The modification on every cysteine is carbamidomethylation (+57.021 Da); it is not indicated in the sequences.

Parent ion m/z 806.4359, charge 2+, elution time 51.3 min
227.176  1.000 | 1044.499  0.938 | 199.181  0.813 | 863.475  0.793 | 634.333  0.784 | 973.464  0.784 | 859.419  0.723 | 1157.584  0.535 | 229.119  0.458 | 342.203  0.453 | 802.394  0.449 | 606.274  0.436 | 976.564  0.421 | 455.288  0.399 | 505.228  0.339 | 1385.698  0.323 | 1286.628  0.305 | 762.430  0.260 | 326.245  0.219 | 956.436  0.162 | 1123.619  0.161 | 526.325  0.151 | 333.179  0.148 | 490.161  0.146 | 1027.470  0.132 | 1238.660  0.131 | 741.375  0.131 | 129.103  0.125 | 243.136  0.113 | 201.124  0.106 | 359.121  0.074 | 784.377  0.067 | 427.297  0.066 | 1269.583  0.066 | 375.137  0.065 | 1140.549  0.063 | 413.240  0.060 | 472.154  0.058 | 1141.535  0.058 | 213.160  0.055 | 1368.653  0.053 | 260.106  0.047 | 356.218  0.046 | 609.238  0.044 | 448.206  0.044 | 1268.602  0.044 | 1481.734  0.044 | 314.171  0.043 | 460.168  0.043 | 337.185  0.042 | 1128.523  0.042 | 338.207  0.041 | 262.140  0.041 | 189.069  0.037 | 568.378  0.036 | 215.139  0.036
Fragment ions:
  227.176 b2
  1044.499 y11
  199.181 a2
  973.464 y10
  859.419 y9
  1157.584 y12
  229.119 internal VE
  342.203 internal IVE
  802.394 y8
  606.274 y6
  455.288 b4
  505.228 y5
  1385.698 y14
  1286.628 y13
  326.245 b3
  956.436 y10-NH3
  333.179 y3
  1027.470 y11-NH3
  741.375 y15-NH3^2
  129.103 y1-H2O
  243.136 internal EL
  201.124 internal VT
  359.121 internal GDAD
  1140.549 y12-NH3
  413.240 internal VELA
  213.160 internal IV
  448.206 y4
  314.171 internal ELA
  262.140 y2
  568.378 b5
  215.139 internal EL-CO
Interpretation: LIVELANGPVTGDADK
Match probability: 99%
Formula: C70H118N18O25 | Theoretical neutral mass: 1610.8516 Da | Backbone bonds with an ion: 12 of 15 | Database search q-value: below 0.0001 | From protein: Glutamate dehydrogenase (BruAb1_0222, Q57FF3) | Protein's organism: Brucella abortus | Precursor neutral mass: 1610.857 Da
Probable second peptide in the scan: MGADDFITKPFSQR/2 at m/z 806.90, with b2 189.069, b3 260.106, b4 375.137, b5 490.161, y5 634.333, y6 762.430, y7 863.475, y8 976.564, y10 1238.660

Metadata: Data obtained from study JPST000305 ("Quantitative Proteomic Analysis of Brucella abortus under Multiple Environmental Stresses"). Material from Brucella abortus was analysed. Brucella abortus was exposed for 3 h to seven single stresses (serum, nutrient starvation, acid/heat/salt/osmotic, peroxide/nitric oxide, oxygen deficiency, iron limitation, polymyxin B) and a combined multi-stress, then compared with a control grown in tryptic soy broth. Label-free proteomics quantified the proteome changes, with two biological and two technical replicates per condition. Sample conditions: strain: 104-M; material: cells. Digest: trypsin. The data come from Q Exactive.